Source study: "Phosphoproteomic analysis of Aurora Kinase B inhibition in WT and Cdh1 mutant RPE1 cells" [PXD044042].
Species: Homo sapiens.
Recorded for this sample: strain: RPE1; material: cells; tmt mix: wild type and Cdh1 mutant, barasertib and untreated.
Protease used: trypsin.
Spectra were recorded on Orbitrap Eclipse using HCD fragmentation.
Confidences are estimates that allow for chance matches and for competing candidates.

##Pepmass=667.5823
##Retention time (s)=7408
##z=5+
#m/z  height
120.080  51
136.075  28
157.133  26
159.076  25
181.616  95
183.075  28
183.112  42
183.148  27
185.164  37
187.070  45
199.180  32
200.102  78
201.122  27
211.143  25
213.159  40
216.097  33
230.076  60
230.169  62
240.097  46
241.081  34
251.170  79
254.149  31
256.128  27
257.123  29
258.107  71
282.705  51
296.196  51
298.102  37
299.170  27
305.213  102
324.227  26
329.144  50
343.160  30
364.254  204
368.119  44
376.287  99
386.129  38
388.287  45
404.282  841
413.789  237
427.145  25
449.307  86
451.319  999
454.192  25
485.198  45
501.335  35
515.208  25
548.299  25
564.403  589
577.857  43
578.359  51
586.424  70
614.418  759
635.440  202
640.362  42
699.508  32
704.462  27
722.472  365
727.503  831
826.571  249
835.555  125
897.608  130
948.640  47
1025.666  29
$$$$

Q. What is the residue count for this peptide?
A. Residues: 26.

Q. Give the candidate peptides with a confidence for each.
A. (tmtpro)-VPILVAQEGESSQQLNDSSVIISALK(tmtpro)
Conf.: 99%
Runners-up: none close

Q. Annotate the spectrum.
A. 159.08 (internal SA) | 183.11 (internal IS-H2O) | 183.15 (internal PI-CO) | 185.16 (internal LV-CO) | 187.07 (internal EG) | 200.10 (internal AQ) | 201.12 (internal IS) | 211.14 (internal PI) | 213.16 (internal LV) | 216.10 (internal SQ) | 230.08 (internal ND) | 240.10 (internal QE-H2O) | 257.12 (internal QQ) | 258.11 (internal QE) | 282.71 (y2(2+)) | 299.17 (internal VAQ) | 305.21 (tag ion) | 324.23 (internal PIL) | 329.14 (internal AQE) | 343.16 (internal LND) | 376.29 (a1) | 404.28 (b1) | 451.32 (y1) | 501.34 (b2) | 564.40 (y2) | 586.42 (a3) | 614.42 (b3) | 635.44 (y3) | 699.51 (a4) | 704.46 (y4-H2O) | 722.47 (y4) | 727.50 (b4) | 826.57 (b5) | 835.56 (y5) | 897.61 (b6) | 948.64 (y6) | 1025.67 (b7)

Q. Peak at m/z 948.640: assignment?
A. Ion y6 is the peak at m/z 948.640: the last 6 residues (IISALK), charge 1+.

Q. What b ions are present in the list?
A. b1, b2, b3, b4, b5, b6 and b7.

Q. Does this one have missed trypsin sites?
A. The peptide contains none.

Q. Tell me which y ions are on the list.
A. y1, y2, y3, y4, y5 and y6.